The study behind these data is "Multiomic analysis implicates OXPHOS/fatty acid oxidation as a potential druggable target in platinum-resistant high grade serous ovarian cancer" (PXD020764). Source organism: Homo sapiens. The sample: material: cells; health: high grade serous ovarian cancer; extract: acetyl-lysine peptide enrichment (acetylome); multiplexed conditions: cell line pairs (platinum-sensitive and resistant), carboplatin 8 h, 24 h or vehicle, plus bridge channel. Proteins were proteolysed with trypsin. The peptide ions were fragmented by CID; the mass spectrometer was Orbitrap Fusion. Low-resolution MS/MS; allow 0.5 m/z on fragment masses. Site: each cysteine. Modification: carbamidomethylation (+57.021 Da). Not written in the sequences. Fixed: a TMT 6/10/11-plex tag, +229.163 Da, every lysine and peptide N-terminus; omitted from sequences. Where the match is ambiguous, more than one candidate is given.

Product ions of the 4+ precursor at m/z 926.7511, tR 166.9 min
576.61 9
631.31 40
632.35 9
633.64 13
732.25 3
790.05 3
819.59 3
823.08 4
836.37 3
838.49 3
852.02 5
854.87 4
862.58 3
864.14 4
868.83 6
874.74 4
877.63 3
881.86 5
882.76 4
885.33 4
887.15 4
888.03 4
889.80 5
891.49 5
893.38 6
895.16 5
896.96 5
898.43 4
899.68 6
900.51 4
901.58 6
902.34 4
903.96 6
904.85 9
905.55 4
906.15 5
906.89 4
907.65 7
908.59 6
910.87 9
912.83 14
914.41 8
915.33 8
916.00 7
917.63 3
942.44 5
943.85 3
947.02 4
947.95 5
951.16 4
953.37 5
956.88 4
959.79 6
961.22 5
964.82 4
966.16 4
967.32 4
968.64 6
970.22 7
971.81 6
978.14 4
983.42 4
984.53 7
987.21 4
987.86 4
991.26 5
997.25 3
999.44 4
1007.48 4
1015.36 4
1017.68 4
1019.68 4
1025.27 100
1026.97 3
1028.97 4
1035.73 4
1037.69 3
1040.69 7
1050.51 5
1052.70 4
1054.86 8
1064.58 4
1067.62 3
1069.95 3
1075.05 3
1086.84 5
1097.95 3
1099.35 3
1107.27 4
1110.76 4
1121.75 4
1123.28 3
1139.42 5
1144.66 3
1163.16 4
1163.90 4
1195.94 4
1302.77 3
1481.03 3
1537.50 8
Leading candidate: none found
Measured neutral mass: 3702.975 Da